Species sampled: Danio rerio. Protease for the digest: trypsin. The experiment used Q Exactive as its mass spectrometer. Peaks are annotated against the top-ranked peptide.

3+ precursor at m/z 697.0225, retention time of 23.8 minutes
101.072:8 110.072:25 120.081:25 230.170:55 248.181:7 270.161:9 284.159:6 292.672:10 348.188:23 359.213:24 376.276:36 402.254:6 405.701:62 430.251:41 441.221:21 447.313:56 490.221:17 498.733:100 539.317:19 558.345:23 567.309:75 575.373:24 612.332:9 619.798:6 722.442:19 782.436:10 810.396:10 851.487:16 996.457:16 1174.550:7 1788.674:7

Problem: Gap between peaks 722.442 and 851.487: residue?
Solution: Observed difference: 129.045. Matching residue: glutamate (E). Residue mass: 129.043.

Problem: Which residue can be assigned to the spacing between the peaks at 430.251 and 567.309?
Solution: With a residue mass of 137.059, histidine (H) matches the gap of 137.058.

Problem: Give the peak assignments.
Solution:
immonium Q: 101.072
immonium H: 110.072
immonium F: 120.081
intact tag: 230.170
b3(2+): 284.159
b4(2+): 348.188
b1: 359.213
y1: 376.276
a2: 402.254
b5(2+): 405.701
b2: 430.251
b6(2+): 441.221
y2: 447.313
b7-17(2+): 490.221
b7(2+): 498.733
a3: 539.317
y3-17: 558.345
b3: 567.309
y3: 575.373
b9(2+): 619.798
y4: 722.442
b5: 810.396
y5: 851.487
b7: 996.457

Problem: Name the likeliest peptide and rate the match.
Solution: [TMT6plex]-EAHQDADLEEFQAK[TMT6plex] (99%)